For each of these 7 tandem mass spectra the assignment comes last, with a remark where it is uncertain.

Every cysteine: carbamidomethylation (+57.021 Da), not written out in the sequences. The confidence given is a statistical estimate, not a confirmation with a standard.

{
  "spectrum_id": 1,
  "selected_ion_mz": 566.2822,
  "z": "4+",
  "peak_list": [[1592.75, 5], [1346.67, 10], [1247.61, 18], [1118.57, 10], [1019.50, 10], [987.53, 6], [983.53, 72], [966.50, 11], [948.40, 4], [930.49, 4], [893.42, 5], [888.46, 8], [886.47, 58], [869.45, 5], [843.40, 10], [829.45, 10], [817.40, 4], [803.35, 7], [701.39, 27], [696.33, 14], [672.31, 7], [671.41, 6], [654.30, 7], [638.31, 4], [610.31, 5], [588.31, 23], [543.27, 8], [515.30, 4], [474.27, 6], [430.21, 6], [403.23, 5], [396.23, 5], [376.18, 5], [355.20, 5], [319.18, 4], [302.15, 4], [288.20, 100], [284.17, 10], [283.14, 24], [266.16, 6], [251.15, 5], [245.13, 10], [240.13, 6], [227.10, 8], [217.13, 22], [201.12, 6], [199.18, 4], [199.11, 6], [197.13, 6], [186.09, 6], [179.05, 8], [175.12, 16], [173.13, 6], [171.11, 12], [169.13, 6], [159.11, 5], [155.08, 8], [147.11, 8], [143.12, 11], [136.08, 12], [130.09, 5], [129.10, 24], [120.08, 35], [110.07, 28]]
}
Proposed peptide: VPEKPADLHMVEIMEMQHK
Probability correct: 90%
Other candidates: none close
What each peak is: 110.07 = imm(H), 129.10 = y1-H2O, 130.09 = y1-NH3, 147.11 = y1, 169.13 = a2, 197.13 = b2, 266.16 = y2-H2O, 284.17 = y2, 543.27 = y4, 654.30 = y5-H2O, 672.31 = y5, 803.35 = y6, 987.53 = b9, 1118.57 = b10, 1346.67 = b12

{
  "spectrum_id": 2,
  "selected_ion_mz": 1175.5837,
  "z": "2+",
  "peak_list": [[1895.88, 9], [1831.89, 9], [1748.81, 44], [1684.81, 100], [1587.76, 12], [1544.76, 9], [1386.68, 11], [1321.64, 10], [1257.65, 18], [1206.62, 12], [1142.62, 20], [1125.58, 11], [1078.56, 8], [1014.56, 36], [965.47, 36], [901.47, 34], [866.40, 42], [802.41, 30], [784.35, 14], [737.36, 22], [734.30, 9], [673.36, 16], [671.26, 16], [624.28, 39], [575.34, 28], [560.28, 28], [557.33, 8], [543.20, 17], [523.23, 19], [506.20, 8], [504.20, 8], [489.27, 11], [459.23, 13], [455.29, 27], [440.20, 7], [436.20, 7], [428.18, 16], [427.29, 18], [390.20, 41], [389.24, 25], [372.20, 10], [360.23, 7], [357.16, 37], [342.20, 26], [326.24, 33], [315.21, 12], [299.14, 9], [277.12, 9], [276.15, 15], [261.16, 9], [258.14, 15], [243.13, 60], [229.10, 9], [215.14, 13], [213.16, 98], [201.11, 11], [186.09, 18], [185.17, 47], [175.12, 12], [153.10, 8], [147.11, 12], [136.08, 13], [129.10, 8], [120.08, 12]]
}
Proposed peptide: LVLEFPSNEDQIVEITSNM(ox)R
Probability correct: 99%
Other candidates: none close
What each peak is: 120.08 = imm(F), 175.12 = y1, 185.17 = a2, 213.16 = b2, 299.14 = internal PSN, 326.24 = b3, 342.20 = internal VLE, 390.20 = internal LEF, 427.29 = a4, 428.18 = internal PSNE, 436.20 = y3, 455.29 = b4, 459.23 = y4-CH4SO, 523.23 = y4, 560.28 = y5-CH4SO, 624.28 = y5, 671.26 = internal PSNEDQ, 673.36 = y6-CH4SO, 737.36 = y6, 802.41 = y7-CH4SO, 866.40 = y7, 901.47 = y8-CH4SO, 965.47 = y8, 1014.56 = y9-CH4SO, 1078.56 = y9, 1142.62 = y10-CH4SO, 1206.62 = y10, 1257.65 = y11-CH4SO, 1321.64 = y11, 1386.68 = y12-CH4SO, 1587.76 = y14-CH4SO, 1684.81 = y15-CH4SO, 1748.81 = y15, 1831.89 = y16-CH4SO, 1895.88 = y16

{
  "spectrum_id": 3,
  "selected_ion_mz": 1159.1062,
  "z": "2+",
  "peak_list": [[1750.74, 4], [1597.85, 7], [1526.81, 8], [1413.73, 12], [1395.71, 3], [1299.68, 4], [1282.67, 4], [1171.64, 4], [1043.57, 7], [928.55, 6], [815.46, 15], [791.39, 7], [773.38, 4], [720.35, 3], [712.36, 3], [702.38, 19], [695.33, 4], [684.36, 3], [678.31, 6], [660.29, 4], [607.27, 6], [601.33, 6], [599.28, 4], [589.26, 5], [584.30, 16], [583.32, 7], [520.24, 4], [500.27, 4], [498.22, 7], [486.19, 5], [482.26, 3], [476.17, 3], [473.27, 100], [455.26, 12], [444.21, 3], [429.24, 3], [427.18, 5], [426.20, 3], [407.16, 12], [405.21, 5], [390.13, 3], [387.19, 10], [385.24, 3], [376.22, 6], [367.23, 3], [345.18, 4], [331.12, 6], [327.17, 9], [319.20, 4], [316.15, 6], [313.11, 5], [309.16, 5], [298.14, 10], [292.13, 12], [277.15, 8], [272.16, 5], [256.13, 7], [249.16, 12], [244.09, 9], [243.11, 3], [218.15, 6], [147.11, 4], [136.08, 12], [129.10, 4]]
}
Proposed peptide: IYQDSLALNQQDILTQPGTAK
Probability correct: 99%
Other candidates: none close
What each peak is: 129.10 = y1-H2O, 136.08 = imm(Y), 147.11 = y1, 218.15 = y2, 243.11 = internal NQ, 244.09 = internal QD, 249.16 = a2, 256.13 = internal PGT, 272.16 = internal SLA, 277.15 = b2, 292.13 = internal YQ, 298.14 = internal DSL-H2O, 309.16 = internal TQP-H2O, 313.11 = internal QDS-H2O, 316.15 = internal DSL, 319.20 = y3, 327.17 = internal TQP, 331.12 = internal QDS, 376.22 = y4, 385.24 = internal SLAL, 387.19 = internal DSLA, 405.21 = b3, 407.16 = internal YQD, 444.21 = internal QDSL, 455.26 = y5-H2O, 473.27 = y5, 486.19 = internal NQQD, 520.24 = b4, 583.32 = y6-H2O, 584.30 = y6-NH3, 589.26 = b5-H2O, 601.33 = y6, 607.27 = b5, 702.38 = y7, 720.35 = b6, 773.38 = b7-H2O, 791.39 = b7, 815.46 = y8, 928.55 = y9, 1043.57 = y10, 1282.67 = y12-NH3, 1299.68 = y12, 1395.71 = y13-H2O, 1413.73 = y13, 1526.81 = y14, 1597.85 = y15

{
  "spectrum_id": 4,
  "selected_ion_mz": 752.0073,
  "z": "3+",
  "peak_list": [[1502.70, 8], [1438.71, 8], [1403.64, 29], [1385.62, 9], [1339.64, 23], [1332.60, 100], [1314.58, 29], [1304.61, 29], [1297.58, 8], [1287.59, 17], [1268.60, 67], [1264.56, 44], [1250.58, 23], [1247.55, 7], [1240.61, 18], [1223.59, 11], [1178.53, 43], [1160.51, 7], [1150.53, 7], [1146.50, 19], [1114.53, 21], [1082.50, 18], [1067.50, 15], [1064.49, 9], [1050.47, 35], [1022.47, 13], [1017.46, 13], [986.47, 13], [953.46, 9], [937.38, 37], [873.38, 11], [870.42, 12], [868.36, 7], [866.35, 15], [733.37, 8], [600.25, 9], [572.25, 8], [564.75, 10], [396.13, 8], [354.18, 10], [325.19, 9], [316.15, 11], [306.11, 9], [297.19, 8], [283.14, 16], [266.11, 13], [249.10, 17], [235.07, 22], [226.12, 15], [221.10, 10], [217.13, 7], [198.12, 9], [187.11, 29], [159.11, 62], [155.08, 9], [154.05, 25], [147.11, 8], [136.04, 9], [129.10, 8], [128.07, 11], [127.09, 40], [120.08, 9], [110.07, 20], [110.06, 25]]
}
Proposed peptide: SM(ox)AESQNLLPFQNEHDYSK
Probability correct: 60%
Other candidates: none close
What each peak is: 110.07 = imm(H), 120.08 = imm(F), 129.10 = y1-H2O, 147.11 = y1, 235.07 = b2, 306.11 = b3, 316.15 = y5-H2O++, 1247.55 = y10-NH3, 1264.56 = y10

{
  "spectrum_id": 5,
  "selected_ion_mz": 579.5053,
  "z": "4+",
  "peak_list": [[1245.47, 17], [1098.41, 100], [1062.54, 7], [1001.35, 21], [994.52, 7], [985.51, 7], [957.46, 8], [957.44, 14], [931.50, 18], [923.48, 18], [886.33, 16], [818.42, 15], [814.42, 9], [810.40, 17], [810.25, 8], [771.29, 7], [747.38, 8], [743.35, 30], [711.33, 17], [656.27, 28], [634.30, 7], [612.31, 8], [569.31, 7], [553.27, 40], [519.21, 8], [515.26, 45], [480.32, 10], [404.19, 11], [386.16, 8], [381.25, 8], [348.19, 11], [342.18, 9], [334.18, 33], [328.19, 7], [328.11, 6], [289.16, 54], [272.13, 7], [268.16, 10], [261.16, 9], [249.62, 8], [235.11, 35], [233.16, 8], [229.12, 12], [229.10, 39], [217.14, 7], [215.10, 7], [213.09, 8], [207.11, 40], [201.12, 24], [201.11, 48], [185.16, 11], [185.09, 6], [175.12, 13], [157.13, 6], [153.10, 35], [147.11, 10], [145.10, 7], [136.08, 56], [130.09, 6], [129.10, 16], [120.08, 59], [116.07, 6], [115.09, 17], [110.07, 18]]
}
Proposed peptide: KRDDPMVDLFPDDDHDDNR
Probability correct: 99%
Other candidates: none close
What each peak is: 110.07 = imm(H), 120.08 = imm(F), 175.12 = y1, 185.09 = internal DP-CO, 201.11 = internal PM-CO, 201.12 = internal DL-CO, 213.09 = internal DP, 215.10 = internal VD, 229.10 = internal PM, 229.12 = internal DL, 249.62 = b4-NH3++, 272.13 = y2-NH3, 289.16 = y2, 328.11 = internal DDP, 328.19 = internal VDL, 386.16 = y6++, 404.19 = y3, 515.26 = b4, 519.21 = y4, 612.31 = b5, 656.27 = y5, 743.35 = b6, 771.29 = y6, 886.33 = y7, 957.44 = b8, 1001.35 = y8, 1098.41 = y9, 1245.47 = y10

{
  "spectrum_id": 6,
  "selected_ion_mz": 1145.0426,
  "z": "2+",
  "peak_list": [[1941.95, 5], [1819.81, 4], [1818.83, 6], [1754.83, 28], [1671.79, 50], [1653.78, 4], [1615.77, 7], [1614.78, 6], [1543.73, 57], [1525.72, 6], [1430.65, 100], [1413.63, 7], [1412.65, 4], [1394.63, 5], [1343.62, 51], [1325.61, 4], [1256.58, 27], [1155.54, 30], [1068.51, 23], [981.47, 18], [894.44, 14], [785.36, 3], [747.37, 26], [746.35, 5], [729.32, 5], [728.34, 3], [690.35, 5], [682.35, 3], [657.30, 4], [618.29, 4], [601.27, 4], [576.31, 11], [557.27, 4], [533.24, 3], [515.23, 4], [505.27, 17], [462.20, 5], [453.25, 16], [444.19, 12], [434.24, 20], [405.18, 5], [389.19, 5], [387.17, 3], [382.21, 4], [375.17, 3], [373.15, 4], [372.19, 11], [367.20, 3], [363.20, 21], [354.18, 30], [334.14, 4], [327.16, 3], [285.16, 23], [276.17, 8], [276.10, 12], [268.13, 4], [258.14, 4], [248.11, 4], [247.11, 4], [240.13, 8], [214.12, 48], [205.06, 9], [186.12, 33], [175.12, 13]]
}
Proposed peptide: NVASVM(ox)GALSSTSSSFGNAAASTR
Probability correct: 99%
Other candidates: none close
What each peak is: 175.12 = y1, 186.12 = a2, 205.06 = internal M(ox)G, 214.12 = b2, 240.13 = internal VAS-H2O, 247.11 = internal VM(ox), 258.14 = internal VAS, 268.13 = b3-NH3, 276.10 = internal M(ox)GA, 276.17 = y2, 285.16 = b3, 334.14 = internal SVM(ox), 354.18 = b4-H2O, 363.20 = y3, 372.19 = b4, 375.17 = internal VM(ox)GA, 389.19 = internal M(ox)GAL, 405.18 = internal ASVM(ox), 434.24 = y4, 453.25 = b5-H2O, 505.27 = y5, 576.31 = y6, 618.29 = b6, 657.30 = b7-H2O, 682.35 = b8-CH4SO, 690.35 = y7, 728.34 = b8-H2O, 729.32 = b8-NH3, 746.35 = b8, 747.37 = y8, 894.44 = y9, 981.47 = y10, 1068.51 = y11, 1155.54 = y12, 1256.58 = y13, 1325.61 = y14-H2O, 1343.62 = y14, 1412.65 = y15-H2O, 1413.63 = y15-NH3, 1430.65 = y15, 1525.72 = y16-H2O, 1543.73 = y16, 1614.78 = y17, 1615.77 = y17 M+1, 1653.78 = y18-H2O, 1671.79 = y18, 1754.83 = y19-CH4SO, 1818.83 = y19

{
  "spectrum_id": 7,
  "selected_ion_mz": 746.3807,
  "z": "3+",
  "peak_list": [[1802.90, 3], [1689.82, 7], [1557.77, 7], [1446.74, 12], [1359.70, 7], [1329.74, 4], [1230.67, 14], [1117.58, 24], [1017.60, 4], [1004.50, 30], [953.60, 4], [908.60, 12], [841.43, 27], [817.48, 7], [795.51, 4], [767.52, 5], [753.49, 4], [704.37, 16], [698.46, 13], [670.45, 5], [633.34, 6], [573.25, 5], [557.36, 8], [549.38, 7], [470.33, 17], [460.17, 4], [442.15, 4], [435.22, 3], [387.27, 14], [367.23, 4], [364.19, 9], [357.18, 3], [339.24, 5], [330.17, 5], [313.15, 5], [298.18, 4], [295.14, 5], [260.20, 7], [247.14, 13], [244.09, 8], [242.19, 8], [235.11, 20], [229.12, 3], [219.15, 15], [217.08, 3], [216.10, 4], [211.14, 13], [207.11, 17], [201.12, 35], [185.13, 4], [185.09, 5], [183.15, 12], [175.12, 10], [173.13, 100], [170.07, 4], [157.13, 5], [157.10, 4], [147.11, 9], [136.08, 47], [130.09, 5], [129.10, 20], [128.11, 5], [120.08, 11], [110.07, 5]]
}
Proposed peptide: TVYALDQSEIIYHAMDIVR
Probability correct: 99%
Other candidates: none close
What each peak is: 110.07 = imm(H), 136.08 = imm(Y), 157.13 = internal AL-CO, 173.13 = a2, 175.12 = y1, 185.13 = internal AL, 201.12 = b2, 207.11 = internal YA-CO, 216.10 = internal QS, 217.08 = internal SE, 229.12 = internal LD, 235.11 = internal YA, 244.09 = internal DQ, 330.17 = internal SEI, 357.18 = internal LDQ, 364.19 = b3, 387.27 = y3, 435.22 = b4, 460.17 = internal DQSE, 633.34 = y5, 704.37 = y6, 841.43 = y7, 1004.50 = y8, 1117.58 = y9, 1230.67 = y10, 1359.70 = y11, 1446.74 = y12, 1557.77 = y13-NH3, 1689.82 = y14, 1802.90 = y15

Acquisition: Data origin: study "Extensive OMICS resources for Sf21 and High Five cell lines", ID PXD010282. Species listed for the study: Spodoptera frugiperda and Trichoplusia ni. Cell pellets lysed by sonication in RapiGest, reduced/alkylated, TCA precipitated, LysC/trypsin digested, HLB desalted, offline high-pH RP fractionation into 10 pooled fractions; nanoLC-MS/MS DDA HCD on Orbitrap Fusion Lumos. Proteolysis: trypsin. Fragment m/z values are singly charged equivalents where a charge could be assigned, and as recorded otherwise.